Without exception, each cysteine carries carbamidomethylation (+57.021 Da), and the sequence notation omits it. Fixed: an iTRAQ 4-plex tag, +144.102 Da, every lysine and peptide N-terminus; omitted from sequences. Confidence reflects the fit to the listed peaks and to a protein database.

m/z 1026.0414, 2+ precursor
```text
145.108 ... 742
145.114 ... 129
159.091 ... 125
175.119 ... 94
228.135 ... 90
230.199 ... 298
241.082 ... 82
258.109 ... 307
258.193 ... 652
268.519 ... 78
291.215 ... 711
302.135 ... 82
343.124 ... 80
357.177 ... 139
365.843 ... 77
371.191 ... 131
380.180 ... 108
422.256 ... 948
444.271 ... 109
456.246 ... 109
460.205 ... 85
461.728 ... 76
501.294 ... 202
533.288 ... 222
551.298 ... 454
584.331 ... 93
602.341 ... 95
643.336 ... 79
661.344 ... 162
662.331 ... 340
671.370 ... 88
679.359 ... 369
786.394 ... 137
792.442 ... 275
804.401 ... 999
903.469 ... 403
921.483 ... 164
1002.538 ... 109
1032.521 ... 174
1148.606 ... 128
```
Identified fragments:
m/z 291.215: y(1) +K
m/z 422.256: y(2) +M
m/z 551.298: y(3) +E
m/z 679.359: y(4) +Q
m/z 792.442: y(5) +I
m/z 921.483: y(6) +E
m/z 1148.606: y(8) +VQ
m/z 258.193: b(1) +L
m/z 444.271: b(2) +W
m/z 501.294: b(3) +G
m/z 602.341: b(4) +T
m/z 804.401: b(6) +SD
m/z 903.469: b(7) +V
m/z 1002.538: b(8) +V
m/z 533.288: y(3)-H2O
m/z 661.344: y(4)-H2O
m/z 662.331: y(4)-NH3
m/z 1032.521: y(7)-NH3
m/z 584.331: b(4)-H2O
m/z 671.370: b(5)-H2O
m/z 786.394: b(6)-H2O
m/z 230.199: a(1)
m/z 228.135: internal VQ
m/z 258.109: internal QE
m/z 302.135: internal SDV
m/z 357.177: internal VQE
m/z 371.191: internal QEI
m/z 456.246: internal VVQE
m/z 159.091: immonium W
m/z 145.108: tag ion
Candidate sequences:
* LWGTSDVVQEIQEMK (0.99)
Modifications: only the fixed ones
Molecular formula: C85[13C]6H147N21[15N]2O28S
Precursor mass error: +1.6 ppm
Protein: Solute carrier family 2, facilitated glucose transporter member 3 (Slc2a3, P32037)
Taxon: Mus musculus

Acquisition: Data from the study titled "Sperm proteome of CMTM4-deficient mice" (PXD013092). The specimen is from Mus musculus. Experimental condition: material: sperm; itraq mix: Cmtm4 knockout and wild type. The peptides come from proteins digested with trypsin. Instrument | Q Exactive.